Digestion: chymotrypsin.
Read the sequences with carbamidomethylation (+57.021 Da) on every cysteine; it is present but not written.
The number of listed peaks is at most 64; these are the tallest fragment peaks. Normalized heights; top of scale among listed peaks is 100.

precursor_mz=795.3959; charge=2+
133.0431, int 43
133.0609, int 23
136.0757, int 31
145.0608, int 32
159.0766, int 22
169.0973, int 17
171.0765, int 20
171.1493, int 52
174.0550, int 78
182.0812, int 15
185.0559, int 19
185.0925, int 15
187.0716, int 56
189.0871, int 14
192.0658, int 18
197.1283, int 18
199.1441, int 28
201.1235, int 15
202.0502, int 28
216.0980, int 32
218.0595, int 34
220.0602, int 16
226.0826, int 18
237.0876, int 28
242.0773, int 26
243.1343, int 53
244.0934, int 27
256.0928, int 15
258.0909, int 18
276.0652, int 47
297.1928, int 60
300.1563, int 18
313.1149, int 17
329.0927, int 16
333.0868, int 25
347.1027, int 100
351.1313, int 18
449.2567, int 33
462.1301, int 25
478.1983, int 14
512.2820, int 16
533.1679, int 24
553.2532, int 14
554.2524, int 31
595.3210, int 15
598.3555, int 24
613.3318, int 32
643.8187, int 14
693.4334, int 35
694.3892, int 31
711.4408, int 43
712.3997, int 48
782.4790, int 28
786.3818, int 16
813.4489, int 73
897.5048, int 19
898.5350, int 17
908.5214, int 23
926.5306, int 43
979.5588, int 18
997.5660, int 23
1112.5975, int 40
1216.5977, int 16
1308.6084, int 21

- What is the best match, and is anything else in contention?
  SGAPAKTVTIADCGEL
Est. probability: 99%

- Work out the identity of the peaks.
  - 133.0431: Imm-C(cam)
- 145.0608: b2
- 216.0980: b3
- 243.1343: y2-H2O
- 297.1928: PAK internal
- 300.1563: y3-H2O
- 333.0868: DCG internal
- 347.1027: ADC internal
- 462.1301: DCGE internal
- 478.1983: y4
- 512.2820: b6
- 595.3210: b7-H2O
- 598.3555: PAKTVT internal
- 613.3318: b7
- 694.3892: b8-H2O
- 712.3997: b8
- 786.3818: parent-H2O++
- 813.4489: b9
- 898.5350: a10
- 908.5214: b10-H2O
- 926.5306: b10
- 979.5588: b11-H2O
- 997.5660: b11
- 1112.5975: b12

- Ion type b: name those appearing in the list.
  b2, b3, b6, b7, b8, b9, b10, b11 and b12.

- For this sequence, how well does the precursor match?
  We calculate m/z 795.3956, so the error is +0.4 ppm.